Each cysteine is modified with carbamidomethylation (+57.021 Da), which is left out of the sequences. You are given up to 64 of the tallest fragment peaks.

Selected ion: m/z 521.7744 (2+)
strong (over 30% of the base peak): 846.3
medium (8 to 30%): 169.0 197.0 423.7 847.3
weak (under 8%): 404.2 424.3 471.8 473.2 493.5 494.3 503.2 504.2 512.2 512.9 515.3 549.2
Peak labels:
a(2)	169.0
b(2)	197.0
y(8)²⁺	423.7
precursor-H2O²⁺	512.9
y(8)	846.3
y(8) 13C	847.3
Sequence: PVPSLSEADK (favoured, 80%)
Observed mass: 1041.534 Da

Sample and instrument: Sample details: run type: standard; material: synthetic tryptic peptide pool. Acquisition: CID on Orbitrap Fusion ETD. MS2 resolution: low (0.5 m/z tolerance). The peptides are synthetic standards.